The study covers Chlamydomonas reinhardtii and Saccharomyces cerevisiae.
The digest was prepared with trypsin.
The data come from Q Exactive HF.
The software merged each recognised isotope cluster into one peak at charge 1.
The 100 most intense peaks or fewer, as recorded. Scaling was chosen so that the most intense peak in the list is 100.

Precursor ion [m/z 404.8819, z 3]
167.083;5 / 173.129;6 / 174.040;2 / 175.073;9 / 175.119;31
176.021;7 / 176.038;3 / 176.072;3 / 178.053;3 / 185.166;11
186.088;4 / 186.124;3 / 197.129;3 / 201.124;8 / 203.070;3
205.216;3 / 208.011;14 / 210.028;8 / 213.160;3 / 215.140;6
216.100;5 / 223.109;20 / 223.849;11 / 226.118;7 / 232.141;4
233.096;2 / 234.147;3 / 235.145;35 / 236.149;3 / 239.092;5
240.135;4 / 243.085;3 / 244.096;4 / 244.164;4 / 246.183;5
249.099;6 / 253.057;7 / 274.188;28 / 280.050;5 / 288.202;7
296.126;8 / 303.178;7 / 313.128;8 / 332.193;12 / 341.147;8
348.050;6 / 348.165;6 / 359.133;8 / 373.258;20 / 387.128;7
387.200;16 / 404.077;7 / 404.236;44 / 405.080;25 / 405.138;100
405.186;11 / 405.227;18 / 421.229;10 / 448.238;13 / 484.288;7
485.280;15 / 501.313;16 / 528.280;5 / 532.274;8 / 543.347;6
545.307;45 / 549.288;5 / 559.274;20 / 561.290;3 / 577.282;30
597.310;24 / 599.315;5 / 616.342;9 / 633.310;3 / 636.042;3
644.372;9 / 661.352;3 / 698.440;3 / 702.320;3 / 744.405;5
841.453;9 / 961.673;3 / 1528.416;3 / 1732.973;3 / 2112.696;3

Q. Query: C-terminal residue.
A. R = arginine.

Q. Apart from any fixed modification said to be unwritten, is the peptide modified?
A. Negative.

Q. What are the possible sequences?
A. NEKPQDQVVR - very high, 99%

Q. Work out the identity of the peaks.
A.
175.119  y1+
216.100  a2+
226.118  b4-H2O++
244.096  b2+
274.188  y2+
341.147  int(PQD)
373.258  y3+
421.229  y7++
484.288  y4-NH3+
485.280  y8++
501.313  y4+
597.310  b5+
599.315  y5-NH3+
616.342  y5+
744.405  y6+
841.453  y7+

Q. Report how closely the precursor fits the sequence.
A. Error -1.6 ppm vs. calculated m/z 404.8826.